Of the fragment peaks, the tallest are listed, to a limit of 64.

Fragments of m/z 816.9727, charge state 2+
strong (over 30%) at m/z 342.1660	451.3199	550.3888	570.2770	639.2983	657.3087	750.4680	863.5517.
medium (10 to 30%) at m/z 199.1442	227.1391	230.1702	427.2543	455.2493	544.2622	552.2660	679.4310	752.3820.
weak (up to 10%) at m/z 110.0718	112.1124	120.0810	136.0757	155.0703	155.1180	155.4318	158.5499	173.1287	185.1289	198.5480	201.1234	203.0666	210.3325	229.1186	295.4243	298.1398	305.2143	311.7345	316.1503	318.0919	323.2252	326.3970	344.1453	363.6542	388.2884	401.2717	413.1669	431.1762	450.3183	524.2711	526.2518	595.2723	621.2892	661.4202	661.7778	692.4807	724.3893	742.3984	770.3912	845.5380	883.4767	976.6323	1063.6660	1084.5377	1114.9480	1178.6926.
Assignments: y1 451.32 | y2 550.39 | y3 679.43 | y4 750.47 | y5 863.55 | y6 976.63 | y7 1063.67 | b8 883.48 | y3-H2O 661.42 | y5-H2O 845.54 | b7-H2O 752.38 | internal SI-CO 173.13 | internal IA 185.13 | internal SI 201.12 | internal LD 229.12 | internal IIAE 427.25 | whole tag 305.21
Proposed peptide: NLDLNSIIAEVK(tmtpro)
Estimated confidence: 45%
Other contenders: NLDINSIIAEVK(tmtpro) (confidence 45%)
Precursor neutral mass: 1631.931 Da

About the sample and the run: Sampled organism(s): Python bivittatus. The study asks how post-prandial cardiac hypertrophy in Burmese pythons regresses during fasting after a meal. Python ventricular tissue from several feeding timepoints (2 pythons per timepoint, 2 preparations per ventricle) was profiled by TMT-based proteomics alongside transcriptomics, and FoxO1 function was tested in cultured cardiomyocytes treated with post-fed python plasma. Recorded for this sample: material: heart ventricle tissue; mixed: pooled feeding timepoints (TMT multiplex). Digested with trypsin. For these measurements the instrument was Q Exactive HF-X. Fragments with a clear isotope pattern were recalculated as singly charged ions.